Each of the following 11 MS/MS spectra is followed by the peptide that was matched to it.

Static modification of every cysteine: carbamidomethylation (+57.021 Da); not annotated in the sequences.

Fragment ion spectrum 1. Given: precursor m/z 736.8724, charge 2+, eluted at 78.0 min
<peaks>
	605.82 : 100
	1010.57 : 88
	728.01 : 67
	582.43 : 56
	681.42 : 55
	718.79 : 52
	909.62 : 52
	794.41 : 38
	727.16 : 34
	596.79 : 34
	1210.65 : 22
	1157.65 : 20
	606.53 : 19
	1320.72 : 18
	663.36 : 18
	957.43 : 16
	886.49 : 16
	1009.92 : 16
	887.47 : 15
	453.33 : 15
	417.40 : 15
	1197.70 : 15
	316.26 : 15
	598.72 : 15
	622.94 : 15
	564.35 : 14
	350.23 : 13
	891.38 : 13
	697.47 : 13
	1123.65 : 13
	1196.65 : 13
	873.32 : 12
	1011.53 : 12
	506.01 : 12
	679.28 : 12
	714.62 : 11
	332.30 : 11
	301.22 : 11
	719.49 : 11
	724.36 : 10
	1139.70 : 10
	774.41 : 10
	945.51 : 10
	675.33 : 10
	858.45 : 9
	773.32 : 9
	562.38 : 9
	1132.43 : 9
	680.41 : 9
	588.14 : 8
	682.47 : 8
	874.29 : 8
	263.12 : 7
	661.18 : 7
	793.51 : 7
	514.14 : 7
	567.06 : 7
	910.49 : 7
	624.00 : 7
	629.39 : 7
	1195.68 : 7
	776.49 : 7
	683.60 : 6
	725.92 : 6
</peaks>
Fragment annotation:
ion	m/z
y2 +YK[Label:13C(6)]	316.26
y3 +H	453.33
y4 +E	582.43
y5 +V	681.42
y6 +L	794.41
y7 +D	909.62
y8 +T	1010.57
y8(2+)	506.01
y9 +L	1123.65
y9(2+)	562.38
y10 +S	1210.65
y10(2+)	605.82
b2 +FD	263.12
b3 +S	350.23
b5 +LT	564.35
b6 +D	679.28
b8 +LV	891.38
b10 +EH	1157.65
b11 +Y	1320.72
y6-18	776.49
b7-18	774.41
y11(2+) or y5-18	663.36
prec-18(2+)	728.01
y5 M+1	682.47
y7 M+1	910.49
y8 M+1	1011.53
Peptide call: FDSLTDLVEHYK[Label:13C(6)]
Estimated probability: 99%
Cleavages seen: 10 of 11 | Observed mass: 1471.730 Da

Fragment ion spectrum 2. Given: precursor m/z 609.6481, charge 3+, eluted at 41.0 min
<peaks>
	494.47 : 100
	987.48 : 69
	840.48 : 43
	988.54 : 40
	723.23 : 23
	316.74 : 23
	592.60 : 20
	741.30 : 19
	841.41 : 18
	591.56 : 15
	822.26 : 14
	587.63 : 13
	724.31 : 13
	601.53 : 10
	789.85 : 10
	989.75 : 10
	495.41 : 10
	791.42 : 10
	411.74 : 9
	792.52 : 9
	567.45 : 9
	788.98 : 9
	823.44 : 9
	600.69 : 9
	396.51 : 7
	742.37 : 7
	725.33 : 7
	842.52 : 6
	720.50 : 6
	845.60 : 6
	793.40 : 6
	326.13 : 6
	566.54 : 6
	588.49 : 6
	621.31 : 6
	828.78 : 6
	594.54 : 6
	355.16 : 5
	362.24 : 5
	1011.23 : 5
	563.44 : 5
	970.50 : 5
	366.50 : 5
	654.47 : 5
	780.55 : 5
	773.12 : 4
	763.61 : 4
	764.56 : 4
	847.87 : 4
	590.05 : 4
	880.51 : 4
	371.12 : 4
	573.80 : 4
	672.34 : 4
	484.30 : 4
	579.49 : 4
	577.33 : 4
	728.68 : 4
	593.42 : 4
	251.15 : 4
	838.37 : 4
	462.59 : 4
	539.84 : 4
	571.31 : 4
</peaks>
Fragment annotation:
ion	m/z
y4	484.30
y5 +H	621.31
y6 +V	720.50
y7 +A	791.42
y9 +PV	987.48
y9(2+)	494.47
y11(2+) +SV	587.63
y15(2+)	788.98
y16(2+) +L	845.60
b2 +HL	251.15
b7	741.30
b8 +V	840.48
b13(2+)	672.34
b8-18	822.26
b8-18(2+)	411.74
b7-18 or b14(2+)	723.23
b7 M+1	742.37
b8-18 M+1	823.44
b8 M+1	841.41
y9 M+1	988.54
Peptide call: HLEGGCSVPVAVHTVMK[Label:13C(6)]
Estimated probability: 99%
Cleavages seen: 9 of 16 | Observed mass: 1825.922 Da

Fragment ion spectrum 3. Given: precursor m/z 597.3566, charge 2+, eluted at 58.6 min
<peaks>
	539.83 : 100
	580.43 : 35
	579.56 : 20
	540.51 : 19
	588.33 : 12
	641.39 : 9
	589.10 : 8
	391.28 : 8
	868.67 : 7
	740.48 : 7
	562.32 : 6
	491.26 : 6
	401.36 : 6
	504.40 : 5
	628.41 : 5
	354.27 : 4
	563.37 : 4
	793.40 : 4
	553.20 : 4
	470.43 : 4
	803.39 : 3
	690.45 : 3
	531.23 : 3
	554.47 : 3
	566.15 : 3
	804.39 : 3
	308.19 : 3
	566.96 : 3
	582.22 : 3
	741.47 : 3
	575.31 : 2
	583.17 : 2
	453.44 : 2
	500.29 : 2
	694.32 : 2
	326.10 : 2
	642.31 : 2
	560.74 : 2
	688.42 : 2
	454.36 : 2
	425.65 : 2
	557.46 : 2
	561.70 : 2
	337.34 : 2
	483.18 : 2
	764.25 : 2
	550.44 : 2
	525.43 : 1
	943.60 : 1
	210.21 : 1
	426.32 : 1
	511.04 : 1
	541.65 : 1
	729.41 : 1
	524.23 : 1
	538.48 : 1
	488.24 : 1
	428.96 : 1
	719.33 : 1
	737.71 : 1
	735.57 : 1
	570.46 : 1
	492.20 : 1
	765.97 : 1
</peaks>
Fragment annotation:
ion	m/z
y3 +PLR[Label:13C(6)]	391.28
y4 +L	504.40
y5 +H	641.39
y6 +V	740.48
y7 +Q	868.67
y9(2+) +PL	539.83
b3 +DPL	326.10
b5 +QV	553.20
b6 +H	690.45
b7 +L	803.39
b3-18	308.19
prec-18(2+)	588.33
y5 M+1	642.31
y6 M+1	741.47
Peptide call: DPLQVHLPLR[Label:13C(6)]
Estimated probability: 99%
Cleavages seen: 6 of 9 | Observed mass: 1192.699 Da

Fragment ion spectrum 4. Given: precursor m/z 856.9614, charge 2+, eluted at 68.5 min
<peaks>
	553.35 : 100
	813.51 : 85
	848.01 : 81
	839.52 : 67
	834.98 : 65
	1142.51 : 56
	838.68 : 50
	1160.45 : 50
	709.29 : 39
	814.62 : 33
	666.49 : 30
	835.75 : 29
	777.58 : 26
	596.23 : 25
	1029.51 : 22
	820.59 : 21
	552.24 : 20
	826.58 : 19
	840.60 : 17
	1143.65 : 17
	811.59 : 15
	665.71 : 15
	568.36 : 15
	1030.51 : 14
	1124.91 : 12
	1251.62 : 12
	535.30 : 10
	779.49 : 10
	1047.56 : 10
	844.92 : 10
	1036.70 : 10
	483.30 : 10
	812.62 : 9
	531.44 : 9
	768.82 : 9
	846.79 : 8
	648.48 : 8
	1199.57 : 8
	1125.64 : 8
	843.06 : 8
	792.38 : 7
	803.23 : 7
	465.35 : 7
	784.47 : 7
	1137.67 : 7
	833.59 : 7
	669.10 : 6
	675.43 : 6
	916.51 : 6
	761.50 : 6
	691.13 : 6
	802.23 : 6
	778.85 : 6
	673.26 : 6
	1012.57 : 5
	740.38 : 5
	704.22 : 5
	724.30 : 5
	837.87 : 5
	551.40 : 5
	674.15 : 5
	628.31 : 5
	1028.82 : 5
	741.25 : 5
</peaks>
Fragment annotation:
ion	m/z
y5	553.35
y6 +L	666.49
y7 +L	779.49
y10 +GSL	1036.70
y11 +T	1137.67
y12 +N	1251.62
b10	1047.56
b11 +L	1160.45
y5-18	535.30
y6-18	648.48
y7-18	761.50
b9-18	916.51
b10-18	1029.51
prec-18(2+)	848.01
b10-18 M+1	1030.51
Peptide call: TFNVNTGSLLLPSDTK[Label:13C(6)]
Estimated probability: 90%
Cleavages seen: 6 of 15 | Observed mass: 1711.908 Da

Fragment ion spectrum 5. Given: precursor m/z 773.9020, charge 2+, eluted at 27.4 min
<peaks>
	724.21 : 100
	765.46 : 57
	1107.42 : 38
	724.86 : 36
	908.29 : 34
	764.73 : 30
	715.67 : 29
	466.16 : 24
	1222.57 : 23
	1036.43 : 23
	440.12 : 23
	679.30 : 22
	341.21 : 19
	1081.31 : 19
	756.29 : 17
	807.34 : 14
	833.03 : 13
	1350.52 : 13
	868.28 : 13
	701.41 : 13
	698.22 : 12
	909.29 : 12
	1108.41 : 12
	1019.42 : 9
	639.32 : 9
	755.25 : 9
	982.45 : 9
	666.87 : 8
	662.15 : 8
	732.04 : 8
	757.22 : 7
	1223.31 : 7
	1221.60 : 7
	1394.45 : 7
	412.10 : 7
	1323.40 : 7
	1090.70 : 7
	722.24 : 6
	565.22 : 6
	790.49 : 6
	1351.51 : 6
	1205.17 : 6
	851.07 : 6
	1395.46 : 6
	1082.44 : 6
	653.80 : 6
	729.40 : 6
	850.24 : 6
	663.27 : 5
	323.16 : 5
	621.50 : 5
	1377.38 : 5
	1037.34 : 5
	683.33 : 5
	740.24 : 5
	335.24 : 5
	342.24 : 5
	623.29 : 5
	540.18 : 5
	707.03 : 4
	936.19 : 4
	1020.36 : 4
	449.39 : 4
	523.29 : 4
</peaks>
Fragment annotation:
ion	m/z
y4	466.16
y5 +V	565.22
y6 +N	679.30
y7 +Q	807.34
y8 +T	908.29
y9 +Q	1036.43
y10 +A	1107.42
y11 +D	1222.57
y13 +GA	1350.52
y14(2+) +P	724.21
b5	440.12
b7 +AQ	639.32
b8 +T	740.24
b9 +Q	868.28
b10 +N	982.45
b11 +V	1081.31
b13 +NQ	1323.40
b14 +A	1394.45
y6-17	662.15
y9-17	1019.42
y13-18(2+)	666.87
b8-18	722.24
b9-18	850.24
a5	412.10
prec-18(2+)	764.73
y8 M+1	909.29
y9-17 M+1	1020.36
y9 M+1	1037.34
b11 M+1	1082.44
y10 M+1	1108.41
y13 M+1	1351.51
b14 M+1	1395.46
Peptide call: VPGADAQTQNVNQAK[Label:13C(6)]
Estimated probability: 99%
Cleavages seen: 12 of 14 | Observed mass: 1545.789 Da

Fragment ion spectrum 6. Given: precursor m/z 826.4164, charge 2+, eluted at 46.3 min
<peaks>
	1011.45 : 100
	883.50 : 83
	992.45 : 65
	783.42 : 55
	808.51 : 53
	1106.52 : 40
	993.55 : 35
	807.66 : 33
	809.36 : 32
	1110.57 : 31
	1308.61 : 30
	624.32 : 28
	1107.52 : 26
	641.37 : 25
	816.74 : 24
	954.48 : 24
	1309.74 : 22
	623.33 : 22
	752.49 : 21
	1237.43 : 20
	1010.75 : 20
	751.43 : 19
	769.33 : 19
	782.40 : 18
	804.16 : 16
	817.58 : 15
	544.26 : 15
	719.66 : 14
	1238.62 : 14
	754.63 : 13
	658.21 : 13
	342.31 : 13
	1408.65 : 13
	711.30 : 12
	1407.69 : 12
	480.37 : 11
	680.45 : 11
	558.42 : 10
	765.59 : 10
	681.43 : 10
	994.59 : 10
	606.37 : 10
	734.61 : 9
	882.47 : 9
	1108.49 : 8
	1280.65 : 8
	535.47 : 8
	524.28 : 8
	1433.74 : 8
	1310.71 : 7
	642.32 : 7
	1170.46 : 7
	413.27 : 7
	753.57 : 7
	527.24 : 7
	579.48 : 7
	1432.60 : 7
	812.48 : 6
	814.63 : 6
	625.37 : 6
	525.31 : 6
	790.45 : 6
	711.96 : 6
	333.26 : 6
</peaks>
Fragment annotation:
ion	m/z
y8	883.50
y9 +A	954.48
y10 +G	1011.45
y11 +V	1110.57
y13 +GL	1280.65
b7	641.37
y4-18	480.37
b6-18	524.28
b7-18	623.33
b7-17	624.32
b8-18	680.45
b9-18	751.43
b9-17	752.49
b7-17 M+1	625.37
b7 M+1	642.32
b9-17 M+1	753.57
Peptide call: NVGTGLVGAPACGDVMK[Label:13C(6)]
Estimated probability: 90%
Cleavages seen: 5 of 16 | Observed mass: 1650.818 Da

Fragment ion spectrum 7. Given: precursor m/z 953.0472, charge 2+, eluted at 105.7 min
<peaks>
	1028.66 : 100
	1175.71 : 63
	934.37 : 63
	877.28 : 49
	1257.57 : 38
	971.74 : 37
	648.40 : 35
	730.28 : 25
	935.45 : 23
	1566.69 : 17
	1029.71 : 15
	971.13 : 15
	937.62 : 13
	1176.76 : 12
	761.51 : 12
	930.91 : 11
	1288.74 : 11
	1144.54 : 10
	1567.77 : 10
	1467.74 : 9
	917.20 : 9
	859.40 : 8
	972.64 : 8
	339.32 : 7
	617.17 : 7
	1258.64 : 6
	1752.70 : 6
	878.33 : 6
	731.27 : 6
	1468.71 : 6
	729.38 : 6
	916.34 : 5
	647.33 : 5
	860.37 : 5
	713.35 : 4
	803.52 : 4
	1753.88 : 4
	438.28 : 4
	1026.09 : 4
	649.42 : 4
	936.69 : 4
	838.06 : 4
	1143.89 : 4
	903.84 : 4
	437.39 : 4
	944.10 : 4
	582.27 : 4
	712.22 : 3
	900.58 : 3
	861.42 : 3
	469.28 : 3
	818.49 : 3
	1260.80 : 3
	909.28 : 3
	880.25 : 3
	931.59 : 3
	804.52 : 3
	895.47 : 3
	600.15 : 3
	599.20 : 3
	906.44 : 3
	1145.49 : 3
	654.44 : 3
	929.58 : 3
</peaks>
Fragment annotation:
ion	m/z
y3 +SVK[Label:13C(6)]	339.32
y4 +V	438.28
y6 +PI	648.40
y7 +L	761.51
y9 +PI	971.74
y10 +G	1028.66
y11 +F	1175.71
y12 +I	1288.74
y15(2+) +QEE	838.06
b5	617.17
b6 +I	730.28
b7 +F	877.28
b8 +G	934.37
b10 +PI	1144.54
b11 +L	1257.57
b13 +PI	1467.74
b14 +V	1566.69
b5-18	599.20
b5-17	600.15
b6-18	712.22
b6-17	713.35
b7-18	859.40
b8-18	916.34
a8	906.44
prec-18(2+)	944.10
y6 M+1	649.42
b6 M+1	731.27
b7 M+1	878.33
b8 M+1	935.45
y9 M+1	972.64
y10 M+1	1029.71
b10 M+1	1145.49
y11 M+1	1176.76
b11 M+1	1258.64
b13 M+1	1468.71
b14 M+1	1567.77
Peptide call: VMQEEIFGPILPIVSVK[Label:13C(6)]
Estimated probability: 99%
Cleavages seen: 9 of 16 | Observed mass: 1904.080 Da

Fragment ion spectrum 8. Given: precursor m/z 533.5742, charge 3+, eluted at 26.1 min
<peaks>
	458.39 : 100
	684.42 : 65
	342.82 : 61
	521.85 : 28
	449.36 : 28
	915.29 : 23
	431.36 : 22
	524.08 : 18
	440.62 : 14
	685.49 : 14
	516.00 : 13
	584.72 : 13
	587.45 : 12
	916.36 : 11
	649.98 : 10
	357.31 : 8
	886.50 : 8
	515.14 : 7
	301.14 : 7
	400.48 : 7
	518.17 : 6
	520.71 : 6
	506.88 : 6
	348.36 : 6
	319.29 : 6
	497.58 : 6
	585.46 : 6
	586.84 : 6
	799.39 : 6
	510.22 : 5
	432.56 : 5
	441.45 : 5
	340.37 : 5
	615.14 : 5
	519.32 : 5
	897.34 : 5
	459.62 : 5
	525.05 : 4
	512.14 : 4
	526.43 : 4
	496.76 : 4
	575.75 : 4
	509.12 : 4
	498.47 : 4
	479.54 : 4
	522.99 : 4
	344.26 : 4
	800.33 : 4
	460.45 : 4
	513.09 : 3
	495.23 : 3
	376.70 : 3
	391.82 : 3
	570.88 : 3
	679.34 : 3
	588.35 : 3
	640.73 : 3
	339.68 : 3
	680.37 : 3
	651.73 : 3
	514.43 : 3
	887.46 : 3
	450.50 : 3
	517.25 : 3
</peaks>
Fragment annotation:
ion	m/z
y2 +YR[Label:13C(6)]	344.26
y3 +S	431.36
y5 +GV	587.45
y6 +P	684.42
y6(2+)	342.82
y7 +D	799.39
y8 +S	886.50
y12(2+)	649.98
b2 +YH	301.14
b4 +GH	495.23
b8	915.29
b8(2+)	458.39
b11(2+) +PGV	584.72
b8-18(2+)	449.36
y3 M+1	432.56
y5 M+1	588.35
y6 M+1	685.49
y8 M+1	887.46
b8 M+1	916.36
Peptide call: YHGHSMSDPGVSYR[Label:13C(6)]
Estimated probability: 99%
Cleavages seen: 8 of 13 | Observed mass: 1597.701 Da

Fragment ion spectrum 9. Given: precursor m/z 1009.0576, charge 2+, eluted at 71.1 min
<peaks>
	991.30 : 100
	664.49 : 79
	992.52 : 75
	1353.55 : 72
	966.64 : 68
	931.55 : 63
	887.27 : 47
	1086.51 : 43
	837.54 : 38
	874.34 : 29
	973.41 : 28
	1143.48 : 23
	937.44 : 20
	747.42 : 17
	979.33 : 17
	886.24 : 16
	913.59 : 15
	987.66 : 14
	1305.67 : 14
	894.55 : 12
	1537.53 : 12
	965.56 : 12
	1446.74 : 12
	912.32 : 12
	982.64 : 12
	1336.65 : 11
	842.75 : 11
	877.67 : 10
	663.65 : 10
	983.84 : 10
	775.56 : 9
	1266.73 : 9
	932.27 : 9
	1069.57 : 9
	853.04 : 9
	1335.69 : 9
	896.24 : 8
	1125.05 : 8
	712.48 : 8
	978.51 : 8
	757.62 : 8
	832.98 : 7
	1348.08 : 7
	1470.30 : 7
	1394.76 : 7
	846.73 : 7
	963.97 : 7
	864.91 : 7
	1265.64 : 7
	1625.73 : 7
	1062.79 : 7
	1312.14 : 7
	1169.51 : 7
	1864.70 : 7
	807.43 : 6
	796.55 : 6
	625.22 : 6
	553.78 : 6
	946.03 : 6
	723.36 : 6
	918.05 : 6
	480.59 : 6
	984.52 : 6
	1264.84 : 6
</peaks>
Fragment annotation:
ion	m/z
y6	664.49
y8 +PL	874.34
y9 +G	931.55
y10 +M	1062.79
y12 +DQ	1305.67
y16(2+)	853.04
b7	712.48
b10 +DQM	1086.51
b11 +G	1143.48
b13 +PL	1353.55
b15 +PS	1537.53
b18 +TLI	1864.70
y9-18	913.59
b9-18	937.44
b10-17	1069.57
b13-18	1335.69
b13-17	1336.65
Peptide call: NVVVTQADQMGPLPSTLIK[Label:13C(6)]
Estimated probability: 90%
Cleavages seen: 8 of 18 | Observed mass: 2016.101 Da

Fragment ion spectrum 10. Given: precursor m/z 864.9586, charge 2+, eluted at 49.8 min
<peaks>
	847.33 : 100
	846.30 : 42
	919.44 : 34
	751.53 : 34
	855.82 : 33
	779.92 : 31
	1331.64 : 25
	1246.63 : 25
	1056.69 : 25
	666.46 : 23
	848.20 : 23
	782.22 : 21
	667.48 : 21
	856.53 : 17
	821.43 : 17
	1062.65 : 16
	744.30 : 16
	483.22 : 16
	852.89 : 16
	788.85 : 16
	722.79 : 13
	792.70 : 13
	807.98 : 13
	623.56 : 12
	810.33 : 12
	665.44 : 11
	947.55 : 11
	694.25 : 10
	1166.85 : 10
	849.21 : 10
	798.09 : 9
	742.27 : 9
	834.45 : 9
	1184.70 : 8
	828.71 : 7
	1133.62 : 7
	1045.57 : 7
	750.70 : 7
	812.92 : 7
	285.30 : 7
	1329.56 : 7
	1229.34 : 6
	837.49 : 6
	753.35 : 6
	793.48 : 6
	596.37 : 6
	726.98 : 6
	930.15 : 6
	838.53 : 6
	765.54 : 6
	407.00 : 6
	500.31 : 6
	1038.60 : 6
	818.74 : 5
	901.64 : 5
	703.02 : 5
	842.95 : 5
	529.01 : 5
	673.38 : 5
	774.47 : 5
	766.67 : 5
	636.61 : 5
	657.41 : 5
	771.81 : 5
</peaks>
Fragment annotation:
ion	m/z
y5	483.22
y6 +I	596.37
y9 +HDA	919.44
y10 +H	1056.69
y10(2+)	529.01
y11 +Q	1184.70
y12 +F	1331.64
y12(2+)	666.46
y13(2+) +L	722.79
y14(2+) +G	751.53
y15(2+) +L	807.98
b3 +NLG	285.30
b6 +LFQ	673.38
b7 +H	810.33
b8 +H	947.55
b9 +D	1062.65
b10 +A	1133.62
b11 +I	1246.63
b15(2+)	788.85
y9-18	901.64
y10-18	1038.60
b9-17	1045.57
b12-18	1329.56
b15-18(2+)	779.92
y8 or a7	782.22
prec-18(2+)	855.82
Peptide call: NLGLFQHHDAITGTAK[Label:13C(6)]
Estimated probability: 99%
Cleavages seen: 12 of 15 | Observed mass: 1727.903 Da

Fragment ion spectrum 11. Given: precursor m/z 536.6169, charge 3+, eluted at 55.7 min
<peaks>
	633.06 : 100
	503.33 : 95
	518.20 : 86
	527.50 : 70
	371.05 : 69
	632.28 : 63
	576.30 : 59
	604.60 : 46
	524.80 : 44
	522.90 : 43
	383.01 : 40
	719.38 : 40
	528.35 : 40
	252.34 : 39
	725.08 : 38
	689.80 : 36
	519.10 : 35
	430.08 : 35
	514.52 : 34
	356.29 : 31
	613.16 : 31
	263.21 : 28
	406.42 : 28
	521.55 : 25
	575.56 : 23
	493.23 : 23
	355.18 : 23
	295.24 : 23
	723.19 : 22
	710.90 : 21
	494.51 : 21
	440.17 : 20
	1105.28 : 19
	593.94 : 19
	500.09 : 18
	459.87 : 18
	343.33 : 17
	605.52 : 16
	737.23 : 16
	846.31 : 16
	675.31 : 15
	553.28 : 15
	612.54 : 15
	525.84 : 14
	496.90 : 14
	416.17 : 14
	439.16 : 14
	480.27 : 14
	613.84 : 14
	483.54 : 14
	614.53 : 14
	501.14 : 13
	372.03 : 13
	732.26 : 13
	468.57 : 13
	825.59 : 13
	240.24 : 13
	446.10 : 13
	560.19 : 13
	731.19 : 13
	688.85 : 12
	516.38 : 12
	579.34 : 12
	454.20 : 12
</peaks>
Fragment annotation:
ion	m/z
y2 +AR[Label:13C(6)]	252.34
y4 +PG	406.42
y5 +P	503.33
y6 +E	632.28
y8(2+) +MN	439.16
y11(2+) +YGQ	613.16
y13(2+) +LV	719.38
b10(2+)	553.28
Peptide call: VALVYGQMNEPPGAR[Label:13C(6)]
Estimated probability: 99%
Cleavages seen: 7 of 14 | Observed mass: 1606.829 Da

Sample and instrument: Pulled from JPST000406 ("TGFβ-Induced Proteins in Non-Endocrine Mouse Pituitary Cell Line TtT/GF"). Material from Mus musculus was analysed. Digestion: trypsin. Instrument = LTQ Orbitrap. Expect fragment mass errors of up to 0.5 m/z.